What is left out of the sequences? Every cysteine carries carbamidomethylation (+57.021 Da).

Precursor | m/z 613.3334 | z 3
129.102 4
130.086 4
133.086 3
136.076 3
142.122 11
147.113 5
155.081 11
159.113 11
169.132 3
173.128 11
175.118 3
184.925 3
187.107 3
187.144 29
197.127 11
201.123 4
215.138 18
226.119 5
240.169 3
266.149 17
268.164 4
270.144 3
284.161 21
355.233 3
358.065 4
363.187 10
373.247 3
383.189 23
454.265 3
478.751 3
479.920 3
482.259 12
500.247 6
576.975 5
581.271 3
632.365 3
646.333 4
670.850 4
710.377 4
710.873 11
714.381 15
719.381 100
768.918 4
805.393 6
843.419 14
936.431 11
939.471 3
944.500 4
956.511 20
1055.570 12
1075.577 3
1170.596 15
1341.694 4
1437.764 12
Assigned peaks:
ion	m/z
y1-H2O	129.102
y1-NH3	130.086
y1	147.113
internal PG	155.081
internal SV-CO	159.113
internal SV	187.107
a2	187.144
b2-H2O	197.127
b2	215.138
internal PGL	268.164
b3-H2O	284.161
y3	363.187
internal PGLD	383.189
y8++	478.751
internal PGLDV	482.259
y4	500.247
y12++	670.850
y13-H2O++	710.377
y13-NH3++	710.873
y6	714.381
y13++	719.381
y14++	768.918
y7	843.419
y8-NH3	939.471
y8	956.511
y9	1055.570
y10	1170.596
y13	1437.764
Call: ITSVPGLDVLETLHSEK (prob. 0.99)
Modified residues: none; Precursor mass error: -2.7 ppm; Bond coverage: 12 of 16; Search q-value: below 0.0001; Protein's organism: Nezara viridula; Residues the ladder does not order: I1-T2, G6-L7, T12-L13, S15-E16

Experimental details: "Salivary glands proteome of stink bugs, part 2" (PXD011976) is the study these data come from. organism=Nezara viridula. Sample conditions: material: salivary glands; sex and stage: mature female; extract: soluble protein extract, trypsin digest. Protease for the digest: trypsin. Data acquired on Q Exactive Plus.